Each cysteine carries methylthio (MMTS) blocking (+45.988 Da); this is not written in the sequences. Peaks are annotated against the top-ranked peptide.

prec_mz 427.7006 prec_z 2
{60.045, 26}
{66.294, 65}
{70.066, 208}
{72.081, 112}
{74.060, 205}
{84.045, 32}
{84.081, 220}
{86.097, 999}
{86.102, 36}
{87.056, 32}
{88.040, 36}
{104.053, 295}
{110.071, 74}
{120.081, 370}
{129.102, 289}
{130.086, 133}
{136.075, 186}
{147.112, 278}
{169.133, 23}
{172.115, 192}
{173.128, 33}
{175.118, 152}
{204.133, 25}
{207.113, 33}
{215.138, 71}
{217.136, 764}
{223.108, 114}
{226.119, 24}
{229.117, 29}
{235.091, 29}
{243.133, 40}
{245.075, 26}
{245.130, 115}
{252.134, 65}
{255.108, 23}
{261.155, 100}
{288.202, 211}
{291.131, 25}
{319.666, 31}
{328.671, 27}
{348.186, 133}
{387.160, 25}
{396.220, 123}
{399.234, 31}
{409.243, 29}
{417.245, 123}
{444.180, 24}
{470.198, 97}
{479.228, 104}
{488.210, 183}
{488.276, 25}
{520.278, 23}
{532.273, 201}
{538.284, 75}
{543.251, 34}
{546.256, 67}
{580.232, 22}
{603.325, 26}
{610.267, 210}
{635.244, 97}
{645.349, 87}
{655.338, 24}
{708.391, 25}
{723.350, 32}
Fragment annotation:
  147.112 y1
  261.155 y2
  348.186 y3
  479.228 y4
  610.267 y5
  723.350 y6
  245.130 b2
  129.102 y1-H2O
  130.086 y1-NH3
  217.136 a2
  60.045 immonium S
  84.081 immonium K-NH3
  86.097 immonium L/I
  87.056 immonium N
  104.053 immonium M
Leading candidate: MIMMSNK (confidence 99%)
Cleavages seen: 6 of 6 | Organism: Saccharomyces cerevisiae | Precursor neutral mass: 853.387 Da | Stretches of unproven order: none

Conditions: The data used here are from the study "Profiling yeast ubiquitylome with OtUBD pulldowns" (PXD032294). Source organism: Saccharomyces cerevisiae. Experimental condition: material: whole cell lysate, affinity pulldown eluate; medium: YPD; time: mid-exponential phase. The peptides result from digestion with trypsin. Analysis was carried out on Q Exactive.